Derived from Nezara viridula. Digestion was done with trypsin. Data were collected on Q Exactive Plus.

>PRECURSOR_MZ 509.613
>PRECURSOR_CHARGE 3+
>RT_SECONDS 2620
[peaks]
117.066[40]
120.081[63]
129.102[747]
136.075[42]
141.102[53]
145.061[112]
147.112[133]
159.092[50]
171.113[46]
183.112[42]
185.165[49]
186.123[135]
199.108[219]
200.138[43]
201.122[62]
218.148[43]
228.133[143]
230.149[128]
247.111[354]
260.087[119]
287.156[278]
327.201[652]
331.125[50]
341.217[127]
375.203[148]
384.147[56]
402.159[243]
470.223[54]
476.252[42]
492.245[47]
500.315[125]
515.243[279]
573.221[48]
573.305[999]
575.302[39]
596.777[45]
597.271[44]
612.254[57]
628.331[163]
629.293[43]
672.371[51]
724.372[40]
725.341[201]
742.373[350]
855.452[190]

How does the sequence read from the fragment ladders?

For precursor m/z 509.613 and charge 3+: neutral mass 1525.817 Da.

y-ion series, C-terminus onward, starting at 19.018 (water plus a proton):
y2 247.111: +228.093 = tentatively D + L/I, or E + V, or M + P, or N + N, order unknown
y3 375.203: +128.092 = K
y4 476.252: +101.049 = T
y5 573.305: +97.053 = P
y6 672.371: +99.066 = V
Delta mass, final y ion to intact peptide (MH+): 854.45 = a gap, not read here

b series | from N-terminus | start H+ (1.007):
b2 145.061: +144.054 = tentatively G + S, order unknown
b3 260.087: +115.026 = D
b4 331.125: +71.038 = A
b5 402.159: +71.034 = A
b6 515.243: +113.084 = L/I
b7 628.331: +113.088 = L/I
b8 742.373: +114.042 = N
b9 855.452: +113.079 = L/I

So far the sequence reads [144.054]DAALLNLVPTK[228.093], with masses in place of the unread parts. Any L could be I.

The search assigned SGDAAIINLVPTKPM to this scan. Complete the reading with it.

Gap 144.054 -> SG (144.053)
Gap 228.093 -> PM (228.093)
Peptide mass: 1525.817 Da (calculated).

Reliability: very strong, 99%
Annotation:
| m/z | ion |
|---|---|
| 247.111 | y2 |
| 375.203 | y3 |
| 476.252 | y4 |
| 573.305 | y5 |
| 287.156 | y5 2+ |
| 672.371 | y6 |
| 145.061 | b2 |
| 260.087 | b3 |
| 331.125 | b4 |
| 402.159 | b5 |
| 515.243 | b6 |
| 628.331 | b7 |
| 742.373 | b8 |
| 855.452 | b9 |
| 384.147 | b5-H2O |
| 725.341 | b8-NH3 |
| 117.066 | a2 |
| 171.113 | internal PT-CO |
| 199.108 | internal PT |
| 200.138 | internal IN-CO |
| 228.133 | internal IN |
| 230.149 | internal TK |
| 327.201 | internal NLV |
| 341.217 | internal IIN |